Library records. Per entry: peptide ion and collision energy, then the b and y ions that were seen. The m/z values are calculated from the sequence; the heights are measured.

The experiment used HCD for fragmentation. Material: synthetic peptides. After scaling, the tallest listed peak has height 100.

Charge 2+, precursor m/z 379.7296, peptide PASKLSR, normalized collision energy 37
169.097 <39> b2
175.119 <100> y1
262.151 <7> y2
375.235 <22> y3
503.330 <8> y4
590.362 <70> y5
661.399 <82> y6

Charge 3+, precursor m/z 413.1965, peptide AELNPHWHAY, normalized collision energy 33
182.081 <63> y1
201.087 <58> b2
253.118 <38> y2
357.161 <49> y5^2
390.177 <65> y3
405.688 <100> y6^2
462.709 <16> y7^2
493.236 <7> b8^2
519.251 <9> y8^2
576.257 <64> y4
713.315 <41> y5
810.368 <99> y6
924.411 <8> y7

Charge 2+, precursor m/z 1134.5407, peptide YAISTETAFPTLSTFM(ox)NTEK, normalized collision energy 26
147.113 <1> y1
235.108 <9> b2
276.155 <1> y2
348.192 <4> b3
377.203 <1> y3
435.224 <3> b4
491.246 <3> y4
638.281 <5> y5
642.811 <1> y11^2
665.314 <3> b6
716.345 <2> y12^2
766.362 <3> b7
785.350 <3> y6
802.387 <2> y14^2
837.399 <8> b8
886.398 <5> y7
960.948 <1> y17^2
973.430 <15> y8
984.467 <8> b9
1086.514 <4> y9
1187.561 <4> y10
1284.614 <100> y11
1431.682 <36> y12
1502.720 <12> y13
1603.767 <12> y14
1732.810 <4> y15
1833.858 <3> y16
1920.890 <2> y17

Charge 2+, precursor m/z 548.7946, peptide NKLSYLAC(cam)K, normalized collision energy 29
147.113 <8> y1
243.145 <33> b2
307.143 <27> y2
356.229 <30> b3
378.181 <21> y3
395.727 <1> b7^2
427.726 <1> y7^2
443.261 <5> b4
491.265 <13> y4
491.773 <21> y8^2
606.325 <3> b5
654.328 <17> y5
719.409 <4> b6
741.360 <95> y6
790.446 <5> b7
854.444 <100> y7
950.476 <3> b8
982.539 <2> y8

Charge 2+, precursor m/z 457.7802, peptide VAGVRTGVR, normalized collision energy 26
171.113 <39> b2
175.119 <95> y1
228.134 <11> b3
294.682 <4> y5^2
331.209 <4> y3
372.727 <11> y7^2
408.246 <13> y8^2
432.257 <23> y4
641.373 <4> b7
740.441 <100> b8

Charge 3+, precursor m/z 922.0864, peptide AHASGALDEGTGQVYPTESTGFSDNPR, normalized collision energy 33
175.119 <8> y1
209.103 <33> b2
272.172 <28> y2
280.140 <20> b3
367.172 <7> b4
386.215 <47> y3
495.231 <28> b6
501.242 <10> y4
588.274 <17> y5
608.315 <23> b7
654.297 <9> y12^2
723.342 <25> b8
735.342 <12> y6
792.363 <34> y7
852.385 <21> b9
893.411 <22> y8
909.406 <19> b10
980.443 <45> y9
1109.486 <20> y10
1195.534 <28> b13
1210.533 <21> y11
1294.602 <18> b14
1307.586 <100> y12
1457.666 <9> b15
1470.650 <22> y13

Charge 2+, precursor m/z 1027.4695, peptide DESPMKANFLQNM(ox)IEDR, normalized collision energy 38
175.119 <100> y1
245.077 <60> b2
290.146 <40> y2
332.109 <35> b3
419.188 <22> y3
429.162 <26> b4
532.273 <10> y4
759.334 <8> b7

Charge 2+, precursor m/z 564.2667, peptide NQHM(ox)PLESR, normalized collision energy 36
175.119 <20> y1
243.109 <12> b2
262.151 <28> y2
380.168 <19> b3
391.194 <3> y3
443.216 <16> y7^2
504.278 <4> y4
527.203 <4> b4
601.330 <100> y5
748.366 <20> y6
885.425 <12> y7

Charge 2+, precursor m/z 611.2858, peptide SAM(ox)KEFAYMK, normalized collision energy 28
147.113 <100> y1
159.076 <32> b2
278.153 <60> y2
441.217 <27> y3
512.254 <19> y4
532.251 <98> y8^2
563.249 <17> b5
567.770 <36> y9^2
659.322 <36> y5
781.355 <29> b7
788.365 <65> y6
916.460 <88> y7
944.418 <48> b8

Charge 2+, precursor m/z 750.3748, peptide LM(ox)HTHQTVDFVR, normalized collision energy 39
175.119 <57> y1
261.127 <5> b2
274.187 <5> y2
398.186 <6> b3
421.256 <100> y3
499.233 <5> b4
501.262 <14> y8^2
536.283 <13> y4
540.251 <4> b9^2
551.786 <8> y9^2
620.315 <13> y10^2
635.351 <16> y5
693.833 <3> y11^2
736.399 <47> y6
864.457 <53> y7
1001.516 <90> y8
1079.494 <2> b9
1102.564 <59> y9
1239.623 <15> y10

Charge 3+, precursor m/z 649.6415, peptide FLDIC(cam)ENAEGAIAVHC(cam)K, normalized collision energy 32
147.113 <31> y1
261.160 <58> b2
307.143 <40> y2
376.187 <77> b3
444.202 <88> y3
543.271 <33> y4
614.308 <100> y5
729.827 <68> y13^2
786.369 <18> y14^2
798.429 <18> y7
843.882 <61> y15^2
855.451 <87> y8
984.493 <58> y9
1055.530 <38> y10
1169.573 <32> y11
1458.646 <11> y13

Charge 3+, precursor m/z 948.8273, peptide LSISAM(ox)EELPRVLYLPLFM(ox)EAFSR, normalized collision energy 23
175.119 <20> y1
201.123 <22> b2
409.219 <8> y3
472.277 <21> b5
557.273 <95> y9^2
613.816 <13> y10^2
622.321 <7> b11^2
671.855 <33> b12^2
728.397 <23> b13^2
748.355 <8> b7
801.423 <7> y13^2
809.929 <38> b14^2
866.471 <35> b15^2
903.403 <17> y7
928.000 <45> y15^2
984.542 <19> y16^2
1016.487 <19> y8
1049.064 <13> y17^2
1113.540 <100> y9
1187.103 <33> y19^2
1222.621 <22> y20^2
1226.624 <17> y10
1266.137 <41> y21^2
1389.687 <14> y11
1731.935 <10> b15

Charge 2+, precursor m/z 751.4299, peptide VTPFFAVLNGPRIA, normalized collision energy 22
201.123 <9> b2
203.139 <3> y2
456.293 <7> y4
513.314 <11> y5
592.313 <7> b5
627.357 <13> y6
651.372 <100> y12^2
663.350 <7> b6
706.906 <4> b13^2
740.441 <10> y7
762.419 <6> b7
839.510 <7> y8
875.503 <4> b8
910.547 <7> y9
1046.567 <4> b10
1057.615 <5> y10
1301.736 <9> y12